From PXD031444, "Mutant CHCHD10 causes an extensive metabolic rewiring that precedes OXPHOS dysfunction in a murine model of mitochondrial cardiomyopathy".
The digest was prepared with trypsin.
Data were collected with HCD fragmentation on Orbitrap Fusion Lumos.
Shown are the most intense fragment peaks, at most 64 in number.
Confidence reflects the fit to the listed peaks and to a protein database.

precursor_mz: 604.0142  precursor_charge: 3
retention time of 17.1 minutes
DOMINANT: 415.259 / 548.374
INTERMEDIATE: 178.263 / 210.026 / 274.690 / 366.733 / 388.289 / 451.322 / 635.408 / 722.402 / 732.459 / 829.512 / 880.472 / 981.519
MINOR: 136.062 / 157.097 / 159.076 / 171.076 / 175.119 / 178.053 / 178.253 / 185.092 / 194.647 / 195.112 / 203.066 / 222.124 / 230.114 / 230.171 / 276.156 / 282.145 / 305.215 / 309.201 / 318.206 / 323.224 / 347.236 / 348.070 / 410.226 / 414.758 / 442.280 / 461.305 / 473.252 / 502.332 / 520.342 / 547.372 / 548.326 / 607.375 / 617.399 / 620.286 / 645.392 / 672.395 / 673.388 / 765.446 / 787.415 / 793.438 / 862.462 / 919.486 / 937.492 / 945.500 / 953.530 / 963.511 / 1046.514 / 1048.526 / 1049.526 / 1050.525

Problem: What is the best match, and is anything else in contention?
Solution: SK(tmtpro)SDASTPPSPK(tmtpro), 0.99

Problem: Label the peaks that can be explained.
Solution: {"451.322": "y1", "548.374": "y2", "274.690": "y2^2+", "635.408": "y3", "318.206": "y3^2+", "732.459": "y4", "366.733": "y4^2+", "829.512": "y5", "415.259": "y5^2+", "520.342": "b2", "607.375": "b3", "722.402": "b4", "793.438": "b5", "880.472": "b6", "981.519": "b7", "617.399": "y3-H2O", "309.201": "y3-H2O^2+", "502.332": "b2-H2O", "862.462": "b6-H2O", "963.511": "b7-H2O", "765.446": "a5", "953.530": "a7", "157.097": "int. PS-CO", "159.076": "int. AS", "185.092": "int. PS", "195.112": "int. PP", "203.066": "int. SD", "282.145": "int. PPS", "305.215": "tag ion"}

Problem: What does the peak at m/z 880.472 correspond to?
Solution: That peak, m/z 880.472, is b6: the first 6 residues (SKSDAS), charge 1+.

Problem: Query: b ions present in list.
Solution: b2, b3, b4, b5, b6 and b7.

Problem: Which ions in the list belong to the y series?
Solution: y1, y2, y3, y4 and y5.